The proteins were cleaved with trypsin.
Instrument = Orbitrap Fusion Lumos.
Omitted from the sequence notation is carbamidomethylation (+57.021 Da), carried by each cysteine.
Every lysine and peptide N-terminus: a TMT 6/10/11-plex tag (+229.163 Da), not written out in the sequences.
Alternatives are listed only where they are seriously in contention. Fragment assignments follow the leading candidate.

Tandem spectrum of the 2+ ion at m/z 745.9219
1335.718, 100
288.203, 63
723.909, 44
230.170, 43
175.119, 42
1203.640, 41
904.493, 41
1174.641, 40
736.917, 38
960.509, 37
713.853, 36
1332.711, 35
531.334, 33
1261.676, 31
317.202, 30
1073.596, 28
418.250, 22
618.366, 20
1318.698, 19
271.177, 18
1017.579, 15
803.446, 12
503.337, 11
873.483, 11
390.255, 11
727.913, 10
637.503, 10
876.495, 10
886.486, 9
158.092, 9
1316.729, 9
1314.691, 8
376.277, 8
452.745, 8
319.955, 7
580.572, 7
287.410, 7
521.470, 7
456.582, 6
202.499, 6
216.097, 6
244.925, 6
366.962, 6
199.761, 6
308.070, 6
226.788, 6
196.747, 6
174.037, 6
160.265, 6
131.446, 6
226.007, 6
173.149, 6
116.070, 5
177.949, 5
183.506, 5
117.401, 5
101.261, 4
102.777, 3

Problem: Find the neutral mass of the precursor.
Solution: The calculation (m/z − 1.00728) × 2 returns 1489.829 Da.

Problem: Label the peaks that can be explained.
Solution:
* 158.092 = y1-NH3
* 175.119 = y1
* 216.097 = int. SQ
* 230.170 = tag ion
* 271.177 = y2-NH3
* 288.203 = y2
* 317.202 = b1
* 390.255 = a2
* 418.250 = b2
* 503.337 = a3
* 531.334 = b3
* 618.366 = b4
* 736.917 = prec-H2O(2+)
* 803.446 = b6
* 873.483 = y8
* 876.495 = a7
* 886.486 = b7-H2O
* 904.493 = b7
* 960.509 = y9
* 1017.579 = b8
* 1073.596 = y10
* 1174.641 = y11
* 1203.640 = b10
* 1316.729 = b11

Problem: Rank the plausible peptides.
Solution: STLSQGTLGELR (99%)

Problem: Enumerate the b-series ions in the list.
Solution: b1, b2, b3, b4, b6, b7, b8, b10 and b11.